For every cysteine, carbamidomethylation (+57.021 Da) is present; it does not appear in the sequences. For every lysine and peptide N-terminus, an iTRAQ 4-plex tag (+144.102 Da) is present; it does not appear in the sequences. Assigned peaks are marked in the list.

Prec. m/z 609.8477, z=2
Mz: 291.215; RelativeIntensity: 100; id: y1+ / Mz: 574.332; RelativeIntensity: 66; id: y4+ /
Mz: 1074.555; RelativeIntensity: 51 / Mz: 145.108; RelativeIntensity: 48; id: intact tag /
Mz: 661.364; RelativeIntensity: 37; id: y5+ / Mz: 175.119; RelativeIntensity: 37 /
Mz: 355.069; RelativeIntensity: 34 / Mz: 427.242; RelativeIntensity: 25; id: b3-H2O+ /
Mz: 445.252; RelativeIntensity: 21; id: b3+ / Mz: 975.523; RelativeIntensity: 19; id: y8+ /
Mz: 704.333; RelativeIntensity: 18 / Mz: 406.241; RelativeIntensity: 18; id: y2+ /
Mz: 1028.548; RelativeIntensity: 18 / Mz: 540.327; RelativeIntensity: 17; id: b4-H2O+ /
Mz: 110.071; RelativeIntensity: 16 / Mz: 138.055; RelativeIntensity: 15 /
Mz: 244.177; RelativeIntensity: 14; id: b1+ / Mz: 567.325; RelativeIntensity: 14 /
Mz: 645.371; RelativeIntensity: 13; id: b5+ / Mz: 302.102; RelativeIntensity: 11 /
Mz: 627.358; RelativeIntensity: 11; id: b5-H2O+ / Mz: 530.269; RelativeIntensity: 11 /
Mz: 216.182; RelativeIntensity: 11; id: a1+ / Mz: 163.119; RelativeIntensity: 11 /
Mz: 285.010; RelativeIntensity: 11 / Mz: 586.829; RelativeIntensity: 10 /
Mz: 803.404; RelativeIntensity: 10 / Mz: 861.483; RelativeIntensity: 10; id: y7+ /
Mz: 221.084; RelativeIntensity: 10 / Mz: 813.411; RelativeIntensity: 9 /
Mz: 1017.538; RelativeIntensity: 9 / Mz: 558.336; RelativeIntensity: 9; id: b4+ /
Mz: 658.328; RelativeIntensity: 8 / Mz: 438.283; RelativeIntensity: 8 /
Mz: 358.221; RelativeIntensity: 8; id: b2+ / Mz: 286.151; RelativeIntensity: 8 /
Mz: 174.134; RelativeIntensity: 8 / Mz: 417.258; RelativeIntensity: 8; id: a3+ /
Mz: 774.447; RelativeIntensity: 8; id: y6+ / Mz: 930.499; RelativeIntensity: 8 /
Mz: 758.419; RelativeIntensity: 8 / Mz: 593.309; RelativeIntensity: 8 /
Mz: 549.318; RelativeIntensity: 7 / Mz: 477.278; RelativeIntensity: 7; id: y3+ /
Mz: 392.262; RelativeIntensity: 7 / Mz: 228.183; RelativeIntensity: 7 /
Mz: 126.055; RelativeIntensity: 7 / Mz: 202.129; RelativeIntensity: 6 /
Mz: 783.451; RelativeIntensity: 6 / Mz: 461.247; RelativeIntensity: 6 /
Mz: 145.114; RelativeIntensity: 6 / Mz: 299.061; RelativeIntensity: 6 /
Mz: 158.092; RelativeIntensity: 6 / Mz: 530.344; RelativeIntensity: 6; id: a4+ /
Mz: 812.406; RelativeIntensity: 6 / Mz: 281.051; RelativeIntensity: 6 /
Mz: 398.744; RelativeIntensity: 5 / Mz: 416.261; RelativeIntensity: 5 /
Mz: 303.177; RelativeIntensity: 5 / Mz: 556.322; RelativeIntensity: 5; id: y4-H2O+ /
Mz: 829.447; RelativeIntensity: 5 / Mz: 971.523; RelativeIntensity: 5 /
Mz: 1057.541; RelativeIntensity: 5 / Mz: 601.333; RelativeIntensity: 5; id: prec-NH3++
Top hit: VNSLSPADK
Estimated confidence: 0.99
Mods: only the fixed ones
Monoisotopic mass: 1217.6859 Da
Bonds covered: 8 of 8
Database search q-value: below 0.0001
Source protein: Presequence protease, mitochondrial (Pitrm1, Q8K411)
Residues: 526-534
Organism: Mus musculus
Observed mass: 1217.681 Da
Order not shown by the fragments: none

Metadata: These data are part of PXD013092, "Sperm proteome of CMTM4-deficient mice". This one is from Mus musculus. Sample details: material: sperm; itraq mix: Cmtm4 knockout and wild type. Protein cleavage by trypsin. Note that the instrument was Q Exactive.